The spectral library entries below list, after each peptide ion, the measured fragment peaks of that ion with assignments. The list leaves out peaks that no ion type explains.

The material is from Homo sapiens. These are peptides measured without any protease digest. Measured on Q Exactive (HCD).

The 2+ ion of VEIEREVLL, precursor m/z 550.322
<peaks>
> [84.045,4] imm E-18
> [86.097,100] imm L/I
> [102.055,8] imm E
> [132.102,29] y1
> [201.123,27] a2
> [215.139,6] int. EI-28
> [229.118,29] b2
> [243.133,6] int. EI
> [245.186,13] y2
> [378.698,4] b6^2
> [627.352,5] b5
> [740.436,5] y6-18
> [756.388,14] b6
> [758.440,9] y6
> [827.461,8] a7
> [855.456,32] b7
> [871.525,39] y7
> [940.547,3] a8
> [968.544,15] b8
> [1000.568,8] y8
</peaks>
Estimated confidence: secure

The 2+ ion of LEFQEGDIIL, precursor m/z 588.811
<peaks>
> [86.097,100] imm L/I
> [102.055,3] imm E
> [120.081,6] imm F
> [132.102,22] y1
> [215.139,3] a2
> [243.134,11] b2
> [245.186,11] y2
> [405.176,3] int. EFQ
> [430.157,3] int. QEGD
> [518.261,3] b4
> [647.304,3] b5
> [819.351,16] b7
> [904.443,3] a8
> [914.424,3] b8-18
> [915.413,2] b8-17
> [932.434,8] b8
</peaks>
Estimated confidence: secure

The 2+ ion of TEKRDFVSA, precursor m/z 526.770
<peaks>
> [74.061,34] a1
> [84.045,15] imm E-18
> [84.081,22] imm K-17
> [102.055,13] imm E
> [120.081,18] imm F
> [159.076,15] y2-18
> [177.087,100] y2
> [187.108,8] int. VS
> [203.102,88] a2
> [213.087,8] b2-18
> [231.097,75] b2
> [389.196,9] b6^2
> [402.723,14] y7-18^2
> [438.733,54] b7^2
> [473.244,10] b8-18^2
> [482.249,30] b8^2
> [517.771,33] prec-18^2
> [630.320,13] b5
> [694.351,8] y6
> [777.388,18] b6
> [848.464,19] a7
> [876.456,55] b7
</peaks>
Estimated confidence: secure